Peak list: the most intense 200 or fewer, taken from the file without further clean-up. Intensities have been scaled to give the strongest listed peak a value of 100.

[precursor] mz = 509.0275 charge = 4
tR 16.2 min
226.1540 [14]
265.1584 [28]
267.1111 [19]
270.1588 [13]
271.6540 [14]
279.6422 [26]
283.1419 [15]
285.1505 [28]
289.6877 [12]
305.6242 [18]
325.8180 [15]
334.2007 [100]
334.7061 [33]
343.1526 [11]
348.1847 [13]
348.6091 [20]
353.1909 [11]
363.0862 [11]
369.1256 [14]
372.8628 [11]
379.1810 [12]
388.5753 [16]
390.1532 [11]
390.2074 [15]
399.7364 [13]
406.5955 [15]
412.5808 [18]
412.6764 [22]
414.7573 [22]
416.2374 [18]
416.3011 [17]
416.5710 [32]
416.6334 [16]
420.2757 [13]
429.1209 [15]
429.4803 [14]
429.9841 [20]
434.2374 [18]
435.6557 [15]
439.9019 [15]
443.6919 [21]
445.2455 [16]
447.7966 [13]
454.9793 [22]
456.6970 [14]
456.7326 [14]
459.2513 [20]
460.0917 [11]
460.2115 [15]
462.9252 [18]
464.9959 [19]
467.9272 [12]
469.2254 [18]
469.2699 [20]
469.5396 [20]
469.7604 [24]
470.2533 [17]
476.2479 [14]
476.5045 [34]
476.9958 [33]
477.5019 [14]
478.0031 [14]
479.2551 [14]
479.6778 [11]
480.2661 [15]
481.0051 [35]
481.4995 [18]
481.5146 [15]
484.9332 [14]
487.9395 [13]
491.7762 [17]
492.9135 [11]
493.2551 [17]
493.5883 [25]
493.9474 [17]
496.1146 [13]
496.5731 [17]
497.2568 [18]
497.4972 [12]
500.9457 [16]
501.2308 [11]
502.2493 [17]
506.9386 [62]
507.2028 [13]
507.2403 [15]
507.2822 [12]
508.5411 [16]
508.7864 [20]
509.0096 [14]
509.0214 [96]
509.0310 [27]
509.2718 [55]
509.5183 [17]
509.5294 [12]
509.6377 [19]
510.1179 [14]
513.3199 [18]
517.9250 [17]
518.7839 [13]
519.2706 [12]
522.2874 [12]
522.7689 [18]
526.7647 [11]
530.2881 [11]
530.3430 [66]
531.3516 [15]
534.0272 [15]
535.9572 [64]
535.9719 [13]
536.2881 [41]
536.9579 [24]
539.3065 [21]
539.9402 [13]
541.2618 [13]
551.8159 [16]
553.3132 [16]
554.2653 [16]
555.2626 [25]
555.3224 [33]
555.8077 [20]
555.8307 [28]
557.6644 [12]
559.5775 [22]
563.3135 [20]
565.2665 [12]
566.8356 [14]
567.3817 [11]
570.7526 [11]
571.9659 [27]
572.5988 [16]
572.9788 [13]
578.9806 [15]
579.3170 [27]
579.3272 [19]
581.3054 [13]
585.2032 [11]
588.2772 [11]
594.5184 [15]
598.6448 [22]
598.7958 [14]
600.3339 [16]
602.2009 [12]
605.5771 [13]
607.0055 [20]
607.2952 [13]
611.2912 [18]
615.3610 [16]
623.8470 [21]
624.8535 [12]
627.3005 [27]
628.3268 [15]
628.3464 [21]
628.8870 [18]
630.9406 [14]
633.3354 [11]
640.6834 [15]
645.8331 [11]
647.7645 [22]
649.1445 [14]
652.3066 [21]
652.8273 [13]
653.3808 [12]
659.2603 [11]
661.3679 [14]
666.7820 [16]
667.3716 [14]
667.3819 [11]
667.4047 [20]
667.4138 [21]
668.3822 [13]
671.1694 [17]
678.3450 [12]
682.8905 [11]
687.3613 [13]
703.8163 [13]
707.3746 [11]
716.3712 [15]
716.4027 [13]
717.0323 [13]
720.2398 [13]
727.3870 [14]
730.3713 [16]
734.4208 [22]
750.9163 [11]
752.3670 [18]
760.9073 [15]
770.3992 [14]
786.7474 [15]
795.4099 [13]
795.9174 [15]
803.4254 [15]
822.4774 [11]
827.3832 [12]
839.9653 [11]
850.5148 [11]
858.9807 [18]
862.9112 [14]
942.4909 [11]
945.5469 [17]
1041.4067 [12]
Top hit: (ac)-AWKSGGASHSELIHNLRK (confidence 90%)
PTMs: acetylation on the N-terminus
Cleavages seen: 13 of 17
Source protein: Protein-L-isoaspartate(D-aspartate) O-methyltransferase (Pcmt1, P23506)
Position in protein: 2-19
Taxon: Mus musculus
Observed mass: 2032.081 Da
Residues the ladder does not order: G6-A7, S10-E11, L16-K18
Identified fragments:
y5(2+) 334.2007
precursor(4+) 509.0214
y4 530.3430
y15(3+) 535.9572
y14(3+) 506.9386
precursor(4+) iso1 509.2718
y15(3+) iso1 536.2881
y9(2+) 555.3224
b12(2+) 627.3005
b5-17 555.2626
y10(2+) 623.8470
y5 667.4047
b4-18 497.2568
b14(2+) 752.3670
y4-17 513.3199
y16(4+) 434.2374
b6-18 611.2912
y10(3+) 416.2374
precursor(4+) iso2 509.5183
y3 416.3011
y11(3+) 445.2455
b5-18 554.2653
y17(3+) 640.6834
y15(2+) 803.4254
y11(2+) 667.3716
y13(3+) 487.9395
b11(2+) 570.7526
y14-18(2+) 750.9163

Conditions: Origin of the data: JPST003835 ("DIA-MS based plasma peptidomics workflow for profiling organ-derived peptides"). The sample material stems from Mus musculus. Experimental condition: material: cerebellum; extract: endogenous peptide extract. Proteolytic digestion was not part of the sample preparation. Instrument used: timsTOF HT.